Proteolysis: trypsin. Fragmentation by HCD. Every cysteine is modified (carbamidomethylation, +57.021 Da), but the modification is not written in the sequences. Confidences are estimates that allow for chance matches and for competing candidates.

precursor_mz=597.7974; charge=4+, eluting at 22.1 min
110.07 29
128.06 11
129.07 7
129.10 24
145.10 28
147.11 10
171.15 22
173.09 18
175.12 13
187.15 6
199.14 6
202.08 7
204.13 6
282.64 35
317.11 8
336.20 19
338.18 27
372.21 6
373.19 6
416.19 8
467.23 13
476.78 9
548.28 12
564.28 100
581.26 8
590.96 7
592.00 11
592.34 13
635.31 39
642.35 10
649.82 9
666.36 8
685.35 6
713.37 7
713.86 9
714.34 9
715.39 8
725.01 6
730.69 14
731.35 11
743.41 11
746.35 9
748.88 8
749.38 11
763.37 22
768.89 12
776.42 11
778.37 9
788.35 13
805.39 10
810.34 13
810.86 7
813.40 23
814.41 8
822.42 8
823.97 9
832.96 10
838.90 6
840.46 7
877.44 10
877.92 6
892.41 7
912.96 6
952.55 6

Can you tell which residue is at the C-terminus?
Arginine, written R.

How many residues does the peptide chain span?
Residue count: 20.

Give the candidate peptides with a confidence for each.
{"VVHLYRNGKDQDAEQAPEYR": "99%"}

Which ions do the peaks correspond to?
y(1) 175.12; y(2) 338.18; y(3) 467.23; y(4) 564.28; y(4)^2 282.64; y(5) 635.31; y(6) 763.37; y(7) 892.41; y(14)^2 810.86; y(18)^3 730.69; b(2) 199.14; b(3) 336.20; b(12)^2 713.37; b(13)^2 748.88; b(14)^2 813.40; b(15)^2 877.44; b(16)^2 912.96; y(6)-NH3 746.35; y(6)-H2O^2 373.19; a(2) 171.15; immonium H 110.07; b(12)^2 isotope 713.86; b(13)^2 isotope 749.38

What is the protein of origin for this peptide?
Myelin-oligodendrocyte glycoprotein (Mog, Q61885, Mus musculus), residues 75 to 94.